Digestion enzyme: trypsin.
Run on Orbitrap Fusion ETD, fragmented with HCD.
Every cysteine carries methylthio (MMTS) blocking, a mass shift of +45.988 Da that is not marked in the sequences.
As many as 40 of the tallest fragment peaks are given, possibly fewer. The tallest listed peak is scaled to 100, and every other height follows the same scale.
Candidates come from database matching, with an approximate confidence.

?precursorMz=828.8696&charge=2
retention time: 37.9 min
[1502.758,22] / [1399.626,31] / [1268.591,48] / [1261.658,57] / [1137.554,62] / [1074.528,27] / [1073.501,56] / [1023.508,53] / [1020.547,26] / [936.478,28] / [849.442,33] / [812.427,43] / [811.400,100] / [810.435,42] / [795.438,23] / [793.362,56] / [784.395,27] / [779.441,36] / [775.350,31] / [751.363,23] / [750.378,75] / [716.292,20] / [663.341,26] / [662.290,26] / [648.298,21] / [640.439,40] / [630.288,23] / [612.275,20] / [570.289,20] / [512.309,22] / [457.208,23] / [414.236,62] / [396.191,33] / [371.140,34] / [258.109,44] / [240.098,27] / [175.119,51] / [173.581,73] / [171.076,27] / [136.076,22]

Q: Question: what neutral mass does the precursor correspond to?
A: (m/z − 1.00728) × 2 = 1655.725 Da.

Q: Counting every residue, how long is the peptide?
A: The peptide has 16 residues.

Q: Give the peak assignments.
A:
- y1 +R, 175.119
- y7, 663.341
- y8 +S, 750.378
- y9 +V, 849.442
- y10 +S, 936.478
- y11 +S, 1023.508
- y12 +N, 1137.554
- y13 +M, 1268.591
- y14 +M, 1399.626
- b2 +EQ, 258.109
- b2-H2O, 240.098
- b3-H2O, 371.140

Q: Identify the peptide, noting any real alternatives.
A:
* EQMMNSSVSSGSGSLR: 0.99

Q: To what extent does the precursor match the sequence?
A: The calculated m/z equals 828.8694; accordingly, the error equals +0.2 ppm.

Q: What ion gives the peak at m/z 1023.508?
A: At m/z 1023.508 the ion is y11, which denotes the last 11 residues (SSVSSGSGSLR), charge 1+.

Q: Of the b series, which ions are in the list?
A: b2.